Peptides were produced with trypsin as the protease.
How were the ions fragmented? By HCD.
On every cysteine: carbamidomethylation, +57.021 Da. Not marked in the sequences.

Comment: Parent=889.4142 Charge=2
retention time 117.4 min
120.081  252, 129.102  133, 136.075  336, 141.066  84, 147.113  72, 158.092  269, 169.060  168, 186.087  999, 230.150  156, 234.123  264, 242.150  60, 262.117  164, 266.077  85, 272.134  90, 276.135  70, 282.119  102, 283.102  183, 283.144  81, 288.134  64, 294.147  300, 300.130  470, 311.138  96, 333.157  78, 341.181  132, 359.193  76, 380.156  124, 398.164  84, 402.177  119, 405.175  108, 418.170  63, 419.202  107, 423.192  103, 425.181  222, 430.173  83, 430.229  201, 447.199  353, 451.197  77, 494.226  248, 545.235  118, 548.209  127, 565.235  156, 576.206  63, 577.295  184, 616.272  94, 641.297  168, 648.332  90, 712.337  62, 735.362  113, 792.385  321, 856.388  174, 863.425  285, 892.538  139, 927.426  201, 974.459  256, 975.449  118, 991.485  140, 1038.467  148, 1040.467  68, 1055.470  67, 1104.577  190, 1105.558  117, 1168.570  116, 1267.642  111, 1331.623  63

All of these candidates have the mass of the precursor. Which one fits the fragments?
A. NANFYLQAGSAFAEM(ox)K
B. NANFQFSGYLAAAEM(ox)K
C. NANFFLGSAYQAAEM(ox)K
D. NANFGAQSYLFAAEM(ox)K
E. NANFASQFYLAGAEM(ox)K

A. Totals of matched b and y ions: 14 for A, 8 for B, 10 for C, 9 for D and 9 for E.

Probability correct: 99%
Marked peaks:
ion	m/z
imm F	120.081
y_1-H2O	129.102
imm Y	136.075
y_1	147.113
a_2	158.092
b_2-NH3	169.060
b_2	186.087
y_2-CH4SO	230.150
internal-NF-CO	234.123
internal-LQ	242.150
internal-NF	262.117
a_3	272.134
y_2-H2O	276.135
b_3-H2O	282.119
b_3-NH3	283.102
internal-FY-CO	283.144
y_2	294.147
b_3	300.130
internal-FY	311.138
internal-ANF	333.157
y_3-CH4SO	359.193
y_3-H2O	405.175
a_4	419.202
y_3	423.192
internal-NFY	425.181
b_4-NH3	430.173
y_4-CH4SO	430.229
b_4	447.199
y_4	494.226
y_5-CH4SO	577.295
y_5	641.297
y_6-CH4SO	648.332
y_6	712.337
y_7-CH4SO	735.362
y_8-CH4SO	792.385
y_8	856.388
y_9-CH4SO	863.425
y_9	927.426
y_10-CH4SO	991.485
y_10-NH3	1038.467
y_10	1055.470
y_11	1168.570
y_12	1331.623